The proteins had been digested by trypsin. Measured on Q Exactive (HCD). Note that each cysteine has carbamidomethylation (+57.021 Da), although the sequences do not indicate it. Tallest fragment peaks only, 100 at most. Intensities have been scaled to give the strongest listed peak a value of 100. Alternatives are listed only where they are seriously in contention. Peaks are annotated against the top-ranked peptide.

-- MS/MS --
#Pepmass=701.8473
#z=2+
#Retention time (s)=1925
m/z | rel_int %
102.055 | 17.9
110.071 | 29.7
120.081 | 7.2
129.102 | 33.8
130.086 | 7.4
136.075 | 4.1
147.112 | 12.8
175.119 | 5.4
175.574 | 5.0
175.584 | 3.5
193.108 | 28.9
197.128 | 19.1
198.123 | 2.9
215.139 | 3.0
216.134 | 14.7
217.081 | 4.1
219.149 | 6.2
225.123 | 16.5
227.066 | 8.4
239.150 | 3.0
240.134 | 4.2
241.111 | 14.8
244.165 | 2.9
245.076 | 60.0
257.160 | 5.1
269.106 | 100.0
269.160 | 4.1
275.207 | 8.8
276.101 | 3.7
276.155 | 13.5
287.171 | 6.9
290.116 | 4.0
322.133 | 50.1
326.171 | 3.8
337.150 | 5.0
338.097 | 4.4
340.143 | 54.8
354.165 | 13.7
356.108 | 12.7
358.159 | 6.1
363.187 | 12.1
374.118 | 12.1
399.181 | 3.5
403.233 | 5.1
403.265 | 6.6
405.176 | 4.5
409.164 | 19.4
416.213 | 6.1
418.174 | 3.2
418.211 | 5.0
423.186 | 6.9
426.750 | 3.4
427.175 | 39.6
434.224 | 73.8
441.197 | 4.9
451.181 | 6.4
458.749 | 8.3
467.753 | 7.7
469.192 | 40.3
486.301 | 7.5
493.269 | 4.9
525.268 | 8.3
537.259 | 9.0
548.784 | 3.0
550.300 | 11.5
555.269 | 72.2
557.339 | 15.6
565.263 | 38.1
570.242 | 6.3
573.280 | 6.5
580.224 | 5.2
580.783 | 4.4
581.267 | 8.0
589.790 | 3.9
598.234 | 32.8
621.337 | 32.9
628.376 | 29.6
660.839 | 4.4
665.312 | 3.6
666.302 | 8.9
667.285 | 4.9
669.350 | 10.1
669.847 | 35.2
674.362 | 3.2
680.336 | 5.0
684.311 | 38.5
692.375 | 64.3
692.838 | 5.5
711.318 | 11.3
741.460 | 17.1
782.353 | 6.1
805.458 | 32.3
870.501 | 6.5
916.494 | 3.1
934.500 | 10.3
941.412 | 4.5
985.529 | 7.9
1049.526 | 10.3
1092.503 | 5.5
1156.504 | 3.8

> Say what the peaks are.
y6: 692.375
b4: 469.192
precursor-CH4SO(2+): 669.847
y1-H2O: 129.102
y5: 621.337
b5: 598.234
y7: 805.458
y6-CH4SO: 628.376
a2: 197.128
imm E: 102.055
y7-CH4SO: 741.460
b2: 225.123
y5-CH4SO: 557.339
b3: 354.165
y1: 147.112
internal EDE-H2O: 356.108
internal EDE: 374.118
y4: 550.300
b6: 711.318
y9: 1049.526
y8: 934.500
y2: 275.207
y9(2+): 525.268
y8-H2O(2+): 458.749
y9-CH4SO: 985.529
y8(2+): 467.753
y4-CH4SO: 486.301
y1-NH3: 130.086
y3: 403.265
y8-CH4SO: 870.501
b4-H2O: 451.181
a5: 570.242
internal LED: 358.159
b7: 782.353
precursor-H2O(2+): 692.838
b5-H2O: 580.224
y7(2+): 403.233
a4: 441.197
y9-CH4SO(2+): 493.269
y10-H2O(2+): 580.783
internal AAM[Oxidation]: 290.116
y10(2+): 589.790
a3: 326.171
internal AAM[Oxidation]Q: 418.174
y8-H2O: 916.494

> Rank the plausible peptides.
[Gln->pyro-Glu]-QLEDELAAM[Oxidation]QKK
Match confidence: 0.99

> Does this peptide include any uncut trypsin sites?
No cut occurred after K11, so the count is 1.